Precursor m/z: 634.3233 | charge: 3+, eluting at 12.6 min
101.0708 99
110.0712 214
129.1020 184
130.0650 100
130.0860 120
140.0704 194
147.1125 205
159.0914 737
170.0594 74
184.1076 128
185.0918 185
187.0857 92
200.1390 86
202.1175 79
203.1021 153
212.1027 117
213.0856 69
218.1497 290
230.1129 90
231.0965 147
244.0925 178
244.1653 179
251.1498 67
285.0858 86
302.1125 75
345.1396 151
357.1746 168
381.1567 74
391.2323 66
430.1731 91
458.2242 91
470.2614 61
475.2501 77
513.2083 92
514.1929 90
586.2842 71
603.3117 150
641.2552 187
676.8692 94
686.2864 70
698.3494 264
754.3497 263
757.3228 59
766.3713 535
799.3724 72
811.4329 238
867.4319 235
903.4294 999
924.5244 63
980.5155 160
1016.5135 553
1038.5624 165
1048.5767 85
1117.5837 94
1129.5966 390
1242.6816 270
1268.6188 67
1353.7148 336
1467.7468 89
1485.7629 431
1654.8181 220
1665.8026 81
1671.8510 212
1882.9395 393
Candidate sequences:
* QTWDQLLLHYQQEAK | 99%
Chemical formula: C86H129N23O26
Calculated mass: 1899.9479 Da
Error: +0.1 ppm
Matched intensity: 72%
Bond coverage: 11 of 14
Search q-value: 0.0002
Stretches of unproven order: Q1-T2, D4-Q5, Q12-E13
Marked peaks:
m/z 147.11: y1
m/z 218.15: y2
m/z 475.25: y4
m/z 603.31: y5
m/z 766.37: y6
m/z 903.43: y7
m/z 1016.51: y8
m/z 1129.60: y9
m/z 1242.68: y10
m/z 1485.76: y12
m/z 1671.85: y13
m/z 230.11: b2
m/z 129.10: y1-18
m/z 130.09: y1-17
m/z 200.14: y2-18
m/z 458.22: y4-17
m/z 586.28: y5-17
m/z 1353.71: y11-17
m/z 676.87: y11-18^2
m/z 1467.75: y12-18
m/z 1654.82: y13-17
m/z 212.10: b2-18
m/z 213.09: b2-17
m/z 513.21: b4-18
m/z 514.19: b4-17
m/z 754.35: b6-18
m/z 867.43: b7-18
m/z 980.52: b8-18
m/z 1117.58: b9-18
m/z 1665.80: b13-18
m/z 101.07: a1
m/z 202.12: a2
m/z 244.09: DQ internal
m/z 251.15: LH internal
m/z 302.11: WD internal
m/z 357.17: DQL internal
m/z 430.17: WDQ internal
m/z 470.26: DQLL internal
m/z 110.07: imm H
m/z 159.09: imm W

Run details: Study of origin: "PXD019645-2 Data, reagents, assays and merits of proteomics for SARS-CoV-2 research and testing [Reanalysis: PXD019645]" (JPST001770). The digesting enzyme was trypsin. Instrument used: Orbitrap Fusion Lumos.